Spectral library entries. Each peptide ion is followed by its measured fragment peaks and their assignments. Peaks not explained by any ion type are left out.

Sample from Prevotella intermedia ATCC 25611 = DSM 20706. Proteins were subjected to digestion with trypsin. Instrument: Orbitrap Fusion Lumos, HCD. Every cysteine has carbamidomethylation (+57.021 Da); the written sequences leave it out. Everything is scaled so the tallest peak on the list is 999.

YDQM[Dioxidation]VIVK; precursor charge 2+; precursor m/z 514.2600
84.080(52) = Imm-K-NH3
86.096(75) = Imm-L/I
88.039(17) = Imm-D
101.071(43) = Imm-Q
129.102(109) = y1-H2O
130.086(81) = y1-NH3
136.075(999) = Imm-Y
147.112(199) = y1
185.165(23) = internal VI-CO
213.159(19) = internal VI
244.093(21) = internal DQ
246.181(113) = y2
251.102(159) = a2
263.106(26) = internal M[Dioxidation]V
279.097(107) = b2
292.096(23) = internal QM[Dioxidation]
359.265(62) = y3
376.190(34) = internal M[Dioxidation]VI
391.164(49) = internal QM[Dioxidation]V
407.123(77) = internal DQM[Dioxidation]
407.155(19) = b3
458.334(42) = y4
504.248(37) = internal QM[Dioxidation]VI
506.191(101) = internal DQM[Dioxidation]V
570.187(36) = b4
621.364(80) = y5
669.256(36) = b5
732.397(120) = y6-NH3
749.422(187) = y6
847.425(39) = y7-NH3
864.450(350) = y7
Est. probability: 90%

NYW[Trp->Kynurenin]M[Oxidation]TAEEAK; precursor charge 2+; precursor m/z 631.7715
87.055(28) = a1
129.102(135) = y1-H2O
130.086(37) = y1-NH3
136.075(387) = Imm-Y
147.113(108) = y1
218.150(179) = y2
250.119(999) = a2
261.087(76) = b2-NH3
278.114(200) = b2
329.182(71) = y3-H2O
330.129(25) = internal AEE
347.193(86) = y3
354.145(43) = internal YW[Trp->Kynurenin]
451.161(37) = b3-NH3
458.225(24) = y4-H2O
468.188(68) = b3
476.236(92) = y4
547.273(147) = y5
648.320(349) = y6
731.357(250) = y7-CH4SO
777.344(57) = y7-H2O
795.356(433) = y7
921.431(291) = y8-CH4SO
967.415(33) = y8-H2O
968.405(129) = y8-NH3
985.429(348) = y8
Est. probability: 90%

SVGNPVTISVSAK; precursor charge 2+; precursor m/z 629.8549
129.102(759) = y1-H2O
130.086(200) = y1-NH3
147.113(613) = y1
159.113(834) = a2
187.108(477) = b2
201.123(779) = y2-NH3
218.150(237) = y2
226.119(188) = b3-H2O
244.129(228) = b3
305.182(294) = y3
451.272(485) = y9^2
705.415(364) = y7
901.536(999) = y9
1072.600(430) = y11
Est. probability: 99%

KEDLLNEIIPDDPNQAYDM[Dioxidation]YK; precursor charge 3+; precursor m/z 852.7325
129.102(210) = y1-H2O
136.075(123) = Imm-Y
147.113(177) = y1
185.092(112) = internal PD-CO
212.103(181) = internal PN
213.087(150) = internal PD
244.093(176) = internal NE
310.177(115) = y2
328.114(620) = internal PDD
340.161(106) = internal PNQ
357.178(178) = internal LNE
411.198(73) = internal PNQA
421.716(121) = b7^2
442.129(74) = internal YDM[Dioxidation]
473.207(223) = y3
486.255(131) = b4
581.247(239) = y9^2
588.234(206) = y4
599.340(286) = b5
667.269(80) = internal PDDPNQ
696.361(91) = b6-NH3
713.384(187) = b6
736.290(98) = y12-NH3^2
744.801(453) = y12^2
751.297(472) = y5
822.334(516) = y6
825.403(136) = b7-NH3
842.426(774) = b7
927.513(202) = a8
933.367(140) = y7-NH3
938.487(189) = b8-NH3
950.393(118) = y7
955.509(999) = b8
1051.568(97) = b9-NH3
1064.436(158) = y8
1068.594(669) = b9
1144.458(75) = y9-NH3
1161.488(923) = y9
1276.512(247) = y10
1391.545(201) = y11
1395.708(94) = b12
1488.595(652) = y12
Est. probability: 90%